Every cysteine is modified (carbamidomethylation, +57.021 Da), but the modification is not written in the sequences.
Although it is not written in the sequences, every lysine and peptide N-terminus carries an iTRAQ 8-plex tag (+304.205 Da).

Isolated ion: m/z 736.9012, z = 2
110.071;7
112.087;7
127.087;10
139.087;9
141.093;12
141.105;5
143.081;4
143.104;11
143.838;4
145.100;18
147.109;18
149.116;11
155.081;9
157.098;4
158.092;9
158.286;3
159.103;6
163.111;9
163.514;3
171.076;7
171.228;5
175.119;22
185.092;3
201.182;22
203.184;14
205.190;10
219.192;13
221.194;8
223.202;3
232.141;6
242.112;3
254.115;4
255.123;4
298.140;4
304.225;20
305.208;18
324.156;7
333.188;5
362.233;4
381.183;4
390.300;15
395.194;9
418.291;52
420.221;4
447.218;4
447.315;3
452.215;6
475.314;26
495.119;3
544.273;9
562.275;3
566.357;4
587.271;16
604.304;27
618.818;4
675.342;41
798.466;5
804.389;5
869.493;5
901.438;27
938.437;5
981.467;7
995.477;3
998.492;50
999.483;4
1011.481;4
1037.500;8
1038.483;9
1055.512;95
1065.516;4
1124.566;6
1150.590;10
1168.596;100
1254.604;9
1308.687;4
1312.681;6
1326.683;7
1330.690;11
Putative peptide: LGPPEAPSSTGR
Probability: 0.99
Other candidates: -
Modified residues: only the fixed ones
Monoisotopic mass: 1471.7938 Da
Share of listed intensity explained: 49%
Backbone bonds with an ion: 10 of 11
Residues the ladder does not order: P7-S8
Assignments: 112.087 is R-NH3 immonium, 127.087 is int(GP-CO), 155.081 is int(GP), 157.098 is int(PS-CO), 158.092 is y1-NH3, 175.119 is y1, 185.092 is int(PS), 232.141 is y2, 298.140 is int(PEA), 324.156 is int(PPE), 333.188 is y3, 390.300 is a1, 395.194 is int(PPEA), 418.291 is b1, 420.221 is y4, 475.314 is b2, 604.304 is y6, 675.342 is y7, 798.466 is b5, 804.389 is y8, 901.438 is y9, 981.467 is y10-NH3, 998.492 is y10, 1037.500 is y11-H2O, 1038.483 is y11-NH3, 1055.512 is y11

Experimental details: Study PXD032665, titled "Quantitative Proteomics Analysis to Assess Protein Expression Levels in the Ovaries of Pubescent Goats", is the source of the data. Organism(s): Capra hircus. Sample conditions: strain: Anhui white goat; material: ovary; itraq mix: prepubertal and pubertal ovaries. Digest: trypsin. These spectra were measured on Q Exactive HF.